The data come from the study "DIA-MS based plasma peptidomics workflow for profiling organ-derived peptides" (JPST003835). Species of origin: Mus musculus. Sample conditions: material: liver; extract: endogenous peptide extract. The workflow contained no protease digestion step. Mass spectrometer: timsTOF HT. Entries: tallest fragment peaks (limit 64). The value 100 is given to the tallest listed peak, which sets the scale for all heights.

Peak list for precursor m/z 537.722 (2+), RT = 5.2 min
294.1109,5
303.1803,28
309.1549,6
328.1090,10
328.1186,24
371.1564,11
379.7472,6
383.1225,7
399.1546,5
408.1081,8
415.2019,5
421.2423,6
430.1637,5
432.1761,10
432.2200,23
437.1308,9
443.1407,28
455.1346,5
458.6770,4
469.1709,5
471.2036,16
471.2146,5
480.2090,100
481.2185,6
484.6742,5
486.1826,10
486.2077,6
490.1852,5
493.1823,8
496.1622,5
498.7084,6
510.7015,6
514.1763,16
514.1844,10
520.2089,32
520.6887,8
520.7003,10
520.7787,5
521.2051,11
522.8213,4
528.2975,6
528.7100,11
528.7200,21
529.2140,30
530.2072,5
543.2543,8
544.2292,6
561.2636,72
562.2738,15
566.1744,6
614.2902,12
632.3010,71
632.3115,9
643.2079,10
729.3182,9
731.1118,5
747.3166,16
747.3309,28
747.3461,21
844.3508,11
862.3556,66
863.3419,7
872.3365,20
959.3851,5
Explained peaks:
303.18	y2
328.12	b3
399.15	int. PDDA
432.22	y3
443.14	b4
471.20	y8-H2O^2
480.21	y8^2
486.18	a5
496.16	b5-H2O
514.18	b5
528.72	prec-H2O^2
529.21	prec-NH3^2
543.25	y4-H2O
544.23	y4-NH3
561.26	y4
614.29	y5-H2O
632.30	y5
729.32	y6-H2O
747.33	y6
844.35	y7-H2O
862.36	y7
Match: DPDDAEEQR 0.99
Modifications: none; Elemental formula: C41H63N13O21; Calculated mass: 1073.4261 Da; Organism: Mus musculus; Observed mass: 1073.429 Da; Residues the ladder does not order: Q8-R9